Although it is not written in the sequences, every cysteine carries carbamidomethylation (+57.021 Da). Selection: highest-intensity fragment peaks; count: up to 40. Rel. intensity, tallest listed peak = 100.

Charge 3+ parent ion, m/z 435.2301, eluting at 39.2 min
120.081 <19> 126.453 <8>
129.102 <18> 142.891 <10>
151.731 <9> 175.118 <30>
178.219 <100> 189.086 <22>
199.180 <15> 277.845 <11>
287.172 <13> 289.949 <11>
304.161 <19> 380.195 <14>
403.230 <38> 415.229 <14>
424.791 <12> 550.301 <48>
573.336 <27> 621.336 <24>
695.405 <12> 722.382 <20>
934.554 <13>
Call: NPQK(gg)TAFVER
Certainty: secure
PTMs: a diglycine remnant of ubiquitin on K4
Molecular formula: C56H90N18O18
Intensity explained: 42%
Backbone bonds with an ion: 6 of 9
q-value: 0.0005
From protein: E3 ubiquitin-protein ligase TRIM4 (TRIM4, Q9C037)
Protein positions: 353-362
Residues whose order the peaks leave open: N1-K4
Peak identities:
175.118 → y1
304.161 → y2
403.230 → y3
550.301 → y4
621.336 → y5
722.382 → y6
415.229 → int. K(gg)TA
120.081 → imm F

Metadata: The sample was prepared from Homo sapiens. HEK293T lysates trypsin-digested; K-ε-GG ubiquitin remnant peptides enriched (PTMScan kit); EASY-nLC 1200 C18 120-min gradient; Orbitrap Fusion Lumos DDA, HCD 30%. Conditions of this sample: strain: HEK293T; material: cells; extract: K-ε-GG ubiquitin remnant peptide enrichment. The proteins had been digested by trypsin. Instrument used: Orbitrap Fusion Lumos. Fragmentation used: HCD.